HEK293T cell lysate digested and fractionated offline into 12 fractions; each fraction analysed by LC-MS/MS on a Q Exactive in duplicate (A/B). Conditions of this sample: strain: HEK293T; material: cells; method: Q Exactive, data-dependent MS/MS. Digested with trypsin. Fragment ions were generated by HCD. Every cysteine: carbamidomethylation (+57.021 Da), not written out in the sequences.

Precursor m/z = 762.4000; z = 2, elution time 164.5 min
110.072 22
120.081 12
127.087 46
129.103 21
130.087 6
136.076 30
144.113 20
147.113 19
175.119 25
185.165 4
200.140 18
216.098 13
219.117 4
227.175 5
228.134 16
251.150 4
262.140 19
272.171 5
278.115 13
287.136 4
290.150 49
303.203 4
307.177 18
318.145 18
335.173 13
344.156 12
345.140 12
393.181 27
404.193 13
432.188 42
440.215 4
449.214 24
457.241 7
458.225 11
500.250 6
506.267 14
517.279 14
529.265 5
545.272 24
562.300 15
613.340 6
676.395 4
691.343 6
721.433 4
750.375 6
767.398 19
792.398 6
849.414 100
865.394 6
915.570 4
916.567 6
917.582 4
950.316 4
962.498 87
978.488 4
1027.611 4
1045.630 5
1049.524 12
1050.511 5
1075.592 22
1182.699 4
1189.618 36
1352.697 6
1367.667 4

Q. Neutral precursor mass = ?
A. 1522.785 Da, calculated as (m/z − 1.00728) × 2.

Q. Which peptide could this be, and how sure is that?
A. [+43.0058]-KYNILGTNAIMDK
Estimated probability: 90%
Close rivals: K[+43.0058]YNILGTNAIMDK [5%]
The peaks do not settle the modification site.

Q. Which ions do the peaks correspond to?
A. 849.414 y8 | 962.498 y9 | 432.188 b3-NH3 | 1189.618 y11 | 136.076 immonium Y | 393.181 y3 | 449.214 b3 | 545.272 b4-NH3 | 1075.592 y10 | 129.103 y1-H2O | 144.113 a1 | 147.113 y1 | 262.140 y2 | 200.140 internal NI-CO | 318.145 b2-NH3 | 307.177 a2 | 228.134 internal NI | 562.300 b4 | 506.267 y4 | 335.173 b2 | 278.115 internal YN | 216.098 internal TN | 344.156 internal GTNA | 792.398 y7 | 130.087 y1-NH3 | 691.343 y6 | 1352.697 y12 | 227.175 internal IL | 287.136 internal TNA

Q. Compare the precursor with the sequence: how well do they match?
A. Error +2.7 ppm vs. calculated m/z 762.3980.

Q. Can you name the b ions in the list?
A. b2, b3 and b4.